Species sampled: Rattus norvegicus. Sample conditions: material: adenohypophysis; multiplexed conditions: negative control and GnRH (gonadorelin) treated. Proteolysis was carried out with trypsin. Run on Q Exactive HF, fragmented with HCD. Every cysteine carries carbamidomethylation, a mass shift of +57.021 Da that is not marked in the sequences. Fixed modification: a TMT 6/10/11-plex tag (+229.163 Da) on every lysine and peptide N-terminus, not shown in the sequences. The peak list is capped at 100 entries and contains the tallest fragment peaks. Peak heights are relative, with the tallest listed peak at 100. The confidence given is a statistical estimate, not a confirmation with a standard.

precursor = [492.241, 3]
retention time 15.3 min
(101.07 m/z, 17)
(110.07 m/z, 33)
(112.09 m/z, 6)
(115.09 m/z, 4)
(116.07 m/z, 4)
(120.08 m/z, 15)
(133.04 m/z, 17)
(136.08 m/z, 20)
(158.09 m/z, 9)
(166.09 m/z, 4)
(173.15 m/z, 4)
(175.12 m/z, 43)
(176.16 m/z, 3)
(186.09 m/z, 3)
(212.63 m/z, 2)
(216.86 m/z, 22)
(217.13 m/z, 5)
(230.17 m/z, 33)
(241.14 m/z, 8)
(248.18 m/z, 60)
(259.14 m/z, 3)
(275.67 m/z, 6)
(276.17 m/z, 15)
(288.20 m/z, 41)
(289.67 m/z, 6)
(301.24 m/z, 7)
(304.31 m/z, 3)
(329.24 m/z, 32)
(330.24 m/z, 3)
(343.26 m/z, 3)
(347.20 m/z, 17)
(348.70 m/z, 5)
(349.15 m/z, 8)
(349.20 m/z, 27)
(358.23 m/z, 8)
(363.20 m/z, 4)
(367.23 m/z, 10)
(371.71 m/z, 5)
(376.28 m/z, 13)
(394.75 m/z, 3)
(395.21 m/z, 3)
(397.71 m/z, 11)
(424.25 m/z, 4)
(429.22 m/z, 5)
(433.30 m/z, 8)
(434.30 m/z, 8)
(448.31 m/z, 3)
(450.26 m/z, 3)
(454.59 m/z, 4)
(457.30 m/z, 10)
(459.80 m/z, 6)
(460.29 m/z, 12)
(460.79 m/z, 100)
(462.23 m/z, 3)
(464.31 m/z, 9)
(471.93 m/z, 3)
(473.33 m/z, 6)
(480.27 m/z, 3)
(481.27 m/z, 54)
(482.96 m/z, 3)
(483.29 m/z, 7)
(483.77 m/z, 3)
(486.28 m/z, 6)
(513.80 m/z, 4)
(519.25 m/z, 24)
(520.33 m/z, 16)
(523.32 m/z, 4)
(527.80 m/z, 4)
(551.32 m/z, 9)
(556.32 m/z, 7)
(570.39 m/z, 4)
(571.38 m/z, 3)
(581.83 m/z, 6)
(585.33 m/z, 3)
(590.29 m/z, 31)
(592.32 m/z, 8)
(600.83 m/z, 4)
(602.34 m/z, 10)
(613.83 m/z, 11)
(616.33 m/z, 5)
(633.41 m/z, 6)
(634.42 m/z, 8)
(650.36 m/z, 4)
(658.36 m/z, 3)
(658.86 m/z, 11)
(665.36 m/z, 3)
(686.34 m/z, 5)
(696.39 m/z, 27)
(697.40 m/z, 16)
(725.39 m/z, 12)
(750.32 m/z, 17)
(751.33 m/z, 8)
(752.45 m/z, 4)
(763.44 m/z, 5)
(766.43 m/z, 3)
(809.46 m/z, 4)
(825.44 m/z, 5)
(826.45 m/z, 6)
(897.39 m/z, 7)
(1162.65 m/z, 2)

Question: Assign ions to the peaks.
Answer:
- 175.12: y1+ +R
- 276.17: y2+ +T
- 347.20: y3+ +A
- 462.23: y4+ +D
- 519.25: y5+ +G
- 590.29: y6+ +A
- 750.32: y7+ +C
- 897.39: y8+ +F
- 367.23: b1+ +H
- 424.25: b2+ +G
- 212.63: b2++
- 481.27: b3+ +G
- 241.14: b3++
- 289.67: b4++ +P
- 725.39: b5+ +F
- 363.20: b5++
- 158.09: y1-NH3+
- 259.14: y2-NH3+
- 697.40: a5+
- 110.07: Imm-H
- 112.09: Imm-R-NH3
- 120.08: Imm-F
- 133.04: Imm-C(cam)
- 230.17: whole tag

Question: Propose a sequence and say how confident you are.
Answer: HGGPFCAGDATR (confidence 99%)